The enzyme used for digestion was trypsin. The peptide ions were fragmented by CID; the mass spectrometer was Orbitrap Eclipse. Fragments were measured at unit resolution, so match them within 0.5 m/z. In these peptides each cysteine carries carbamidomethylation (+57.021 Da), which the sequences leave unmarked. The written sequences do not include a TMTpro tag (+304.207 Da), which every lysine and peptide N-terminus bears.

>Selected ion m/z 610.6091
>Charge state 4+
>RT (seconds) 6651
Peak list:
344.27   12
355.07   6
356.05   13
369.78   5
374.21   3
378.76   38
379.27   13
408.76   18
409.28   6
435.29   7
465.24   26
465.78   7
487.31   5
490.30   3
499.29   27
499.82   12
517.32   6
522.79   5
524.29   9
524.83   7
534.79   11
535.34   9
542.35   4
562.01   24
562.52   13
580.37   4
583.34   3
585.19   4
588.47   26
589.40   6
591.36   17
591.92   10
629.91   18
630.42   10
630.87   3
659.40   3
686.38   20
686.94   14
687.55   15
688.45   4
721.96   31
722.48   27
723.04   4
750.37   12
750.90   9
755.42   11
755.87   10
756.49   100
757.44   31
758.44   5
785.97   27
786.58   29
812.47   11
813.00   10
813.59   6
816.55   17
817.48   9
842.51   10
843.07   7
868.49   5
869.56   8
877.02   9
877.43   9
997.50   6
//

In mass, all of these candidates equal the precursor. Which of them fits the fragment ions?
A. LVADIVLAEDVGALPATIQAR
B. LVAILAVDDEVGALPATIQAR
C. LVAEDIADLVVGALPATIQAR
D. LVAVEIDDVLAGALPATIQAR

LVAVEIDDVLAGALPATIQAR, candidate D. How many b and y ions match? 13 for A, 12 for B, 11 for C and 18 for D.

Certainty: 0.99
Ions assigned: 374.21 -> y3, 378.76 -> y7^2+, 435.29 -> y8^2+, 487.31 -> y4, 517.32 -> b2, 534.79 -> y11^2+, 588.47 -> b3 or y5, 591.36 -> y12^2+, 659.40 -> y6, 686.38 -> b10^2+, 721.96 -> b11^2+, 755.87 -> y15^2+, 756.49 -> y7, 757.44 -> y7 isotope, 785.97 -> b13^2+, 812.47 -> y16^2+, 816.55 -> b5, 817.48 -> b5 isotope, 842.51 -> b14^2+, 869.56 -> y8, 877.02 -> y17^2+